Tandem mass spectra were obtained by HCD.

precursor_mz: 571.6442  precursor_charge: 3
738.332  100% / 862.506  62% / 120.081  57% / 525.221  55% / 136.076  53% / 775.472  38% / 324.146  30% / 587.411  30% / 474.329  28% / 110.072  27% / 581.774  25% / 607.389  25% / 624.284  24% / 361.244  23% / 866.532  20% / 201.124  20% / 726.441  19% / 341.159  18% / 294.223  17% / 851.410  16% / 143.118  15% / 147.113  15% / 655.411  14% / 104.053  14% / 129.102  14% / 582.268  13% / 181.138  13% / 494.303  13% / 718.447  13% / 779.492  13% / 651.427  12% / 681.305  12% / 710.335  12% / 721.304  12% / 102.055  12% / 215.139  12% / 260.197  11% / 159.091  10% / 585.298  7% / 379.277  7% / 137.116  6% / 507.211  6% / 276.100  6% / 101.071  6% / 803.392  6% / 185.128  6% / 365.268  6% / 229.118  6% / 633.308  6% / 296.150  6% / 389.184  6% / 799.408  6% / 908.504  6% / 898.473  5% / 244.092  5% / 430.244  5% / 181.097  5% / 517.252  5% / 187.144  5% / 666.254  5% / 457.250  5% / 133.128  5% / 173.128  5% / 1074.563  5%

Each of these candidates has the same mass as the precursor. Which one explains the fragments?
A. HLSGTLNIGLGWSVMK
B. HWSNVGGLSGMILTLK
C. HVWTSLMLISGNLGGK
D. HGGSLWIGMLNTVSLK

Answer: B
Ion matches (b and y): 1 for A, 15 for B, 1 for C and 2 for D.

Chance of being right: 99%
Ion assignments:
* 738.332 = b7
* 862.506 = y8
* 525.221 = b4
* 775.472 = y7
* 324.146 = b2
* 587.411 = y5
* 474.329 = y4
* 110.072 = Imm-H
* 624.284 = b5
* 361.244 = y3
* 201.124 = internal-LS
* 341.159 = b6++
* 851.410 = b8
* 147.113 = y1
* 104.053 = Imm-M
* 129.102 = y1-H2O
* 718.447 = y6
* 681.305 = b6
* 710.335 = a7
* 721.304 = b7-NH3
* 215.139 = internal-LT
* 260.197 = y2
* 159.091 = Imm-W
* 507.211 = b4-H2O
* 276.100 = internal-SGM
* 296.150 = a2
* 389.184 = internal-LSGM
* 187.144 = internal-LT-CO
* 173.128 = internal-LS-CO